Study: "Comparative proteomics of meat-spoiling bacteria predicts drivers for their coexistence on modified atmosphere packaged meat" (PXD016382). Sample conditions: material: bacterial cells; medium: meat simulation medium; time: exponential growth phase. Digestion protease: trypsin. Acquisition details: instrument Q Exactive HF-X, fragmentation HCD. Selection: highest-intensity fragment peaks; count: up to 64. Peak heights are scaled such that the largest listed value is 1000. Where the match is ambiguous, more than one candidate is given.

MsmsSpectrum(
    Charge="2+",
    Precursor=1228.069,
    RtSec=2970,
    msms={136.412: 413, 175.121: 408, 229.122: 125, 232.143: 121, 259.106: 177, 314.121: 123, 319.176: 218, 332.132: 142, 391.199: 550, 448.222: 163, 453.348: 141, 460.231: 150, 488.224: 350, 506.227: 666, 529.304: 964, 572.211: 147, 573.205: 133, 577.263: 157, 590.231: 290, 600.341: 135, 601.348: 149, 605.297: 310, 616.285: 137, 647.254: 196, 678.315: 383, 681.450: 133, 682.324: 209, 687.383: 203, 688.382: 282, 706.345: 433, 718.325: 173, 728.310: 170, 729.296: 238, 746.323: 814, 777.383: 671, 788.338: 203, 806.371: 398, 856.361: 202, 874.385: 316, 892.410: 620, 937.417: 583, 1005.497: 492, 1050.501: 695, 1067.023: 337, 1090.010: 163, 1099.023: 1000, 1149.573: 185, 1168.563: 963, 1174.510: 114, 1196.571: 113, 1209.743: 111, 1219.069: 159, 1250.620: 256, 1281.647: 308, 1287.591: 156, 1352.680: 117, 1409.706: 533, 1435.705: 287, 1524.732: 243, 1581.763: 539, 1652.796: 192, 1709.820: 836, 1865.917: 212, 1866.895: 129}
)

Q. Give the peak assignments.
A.
y1 175.121
internal LD 229.122
b3 259.106
internal PSM[+15.9949]-H2O 314.121
internal PSM[+15.9949] 332.132
y3 391.199
internal PSM[+15.9949]GV 488.224
y4 506.227
b6-NH3 573.205
b6 590.231
y5 605.297
b7 647.254
b8-CH4SO 682.324
y6 706.345
a8 718.325
b8-H2O 728.310
b8-NH3 729.296
b8 746.323
y7 777.383
b10 874.385
y8 892.410
y9 1005.497
y21^2 1050.501
y22-CH4SO^2 1067.023
y22-H2O^2 1090.010
y22^2 1099.023
y10 1168.563
precursor-H2O^2 1219.069
y11 1281.647
y12 1352.680
y13 1409.706
y14 1524.732
y15 1581.763
y16 1652.796
y17 1709.820
y19 1865.917

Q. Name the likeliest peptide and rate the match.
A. SGNPSM[+15.9949]GVGAGN[+0.9840]GAIYLDATVDTDR - 0.98

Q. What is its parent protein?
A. Aldehyde-alcohol dehydrogenase (adhE, A0AB35G039, Leuconostoc gelidum), residues 226 to 250.

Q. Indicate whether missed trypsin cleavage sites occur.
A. No missed cleavages.

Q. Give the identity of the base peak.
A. You are looking at y22^2 at m/z 1099.023, which corresponds to the last 22 residues (PSMGVGAGNGAIYLDATVDTDR), charge 2+.